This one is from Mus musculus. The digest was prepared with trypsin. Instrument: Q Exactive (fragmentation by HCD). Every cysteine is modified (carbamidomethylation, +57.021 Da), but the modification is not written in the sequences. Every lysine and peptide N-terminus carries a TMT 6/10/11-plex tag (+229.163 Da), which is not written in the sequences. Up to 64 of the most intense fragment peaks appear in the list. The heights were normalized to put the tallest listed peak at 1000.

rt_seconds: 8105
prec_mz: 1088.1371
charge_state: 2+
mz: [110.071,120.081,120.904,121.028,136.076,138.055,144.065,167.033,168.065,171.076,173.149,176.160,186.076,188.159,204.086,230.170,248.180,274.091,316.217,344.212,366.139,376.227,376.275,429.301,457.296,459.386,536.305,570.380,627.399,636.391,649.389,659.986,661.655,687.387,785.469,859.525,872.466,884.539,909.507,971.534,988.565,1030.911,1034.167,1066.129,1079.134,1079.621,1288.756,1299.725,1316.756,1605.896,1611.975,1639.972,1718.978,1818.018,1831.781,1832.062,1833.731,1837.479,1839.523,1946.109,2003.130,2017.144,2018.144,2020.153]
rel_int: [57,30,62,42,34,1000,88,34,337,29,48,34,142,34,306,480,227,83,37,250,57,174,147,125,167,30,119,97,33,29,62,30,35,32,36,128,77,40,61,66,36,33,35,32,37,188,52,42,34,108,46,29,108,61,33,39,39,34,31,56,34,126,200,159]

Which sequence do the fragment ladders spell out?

Since the precursor at m/z 1088.1371 has charge 2+, its neutral mass is 2174.260 Da.

We read the y series from the C-terminus, starting from water plus a proton (19.018):
y1 376.275: +357.257 = K(+229.16)
y2 536.305: +160.030 = C(+57.02)
y3 649.389: +113.084 = L/I
y5 859.525: +210.136 = perhaps L/I + P (order unknown)
y6 988.565: +129.040 = E
y(n) 1605.896: +617.331 = a gap, left open
y(n) 1718.978: +113.082 = L/I
y(n) 1832.062: +113.084 = L/I
From the end of the y ladder to the whole peptide (MH+): 343.20 = N with the terminal +229.16

b ladder, read from the N-terminal end, beginning with a proton (1.007):
b1 344.212: +343.205 = N with the terminal +229.16
b2 457.296: +113.084 = L/I
b3 570.380: +113.084 = L/I
b4 627.399: +57.019 = G
b6 785.469: +158.070 = perhaps A + S, or G + T (order unknown)
b7 884.539: +99.070 = V
b(n) 1316.756: +432.217 = a gap, left open
b(n) 1639.972: +323.216 = a gap, left open
Last b ion to whole peptide (MH+, less water): 517.28 = perhaps C(+57.02) + K(+229.16) (order unknown)

Across the two ladders, b 884.539 to the complement of y 988.565: 303.17 = perhaps F + R (order unknown)

These steps get as far as NLLG<158.070>V<303.17>E<210.136>LCK, leaving the gaps open. Leu and Ile weigh the same, so both are written L.

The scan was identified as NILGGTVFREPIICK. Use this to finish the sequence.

158.070 Da is GT, whose residues add up to 158.069.
303.17 Da is FR, whose residues add up to 303.170.
210.136 Da is PI, whose residues add up to 210.137.
Peptide mass: 2174.265 Da (calculated).

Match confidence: 0.99
Fragment matches: cleaved tag at 230.170; b1 at 344.212; precursor-NH3(2+) at 1079.621; b2 at 457.296; y1 at 376.275; y5 at 859.525; a2 at 429.301; y2 at 536.305; y12 at 1605.896; y13 at 1718.978; b3 at 570.380; y6-NH3 at 971.534; y3 at 649.389; a10 at 1288.756; a13 at 1611.975; b10-NH3 at 1299.725; b7 at 884.539; y14 at 1832.062; a1 at 316.217; precursor-H2O(2+) at 1079.134; b6 at 785.469; y6 at 988.565; b10 at 1316.756; b4 at 627.399; y9-NH3(2+) at 687.387; imm(F) at 120.081; b13 at 1639.972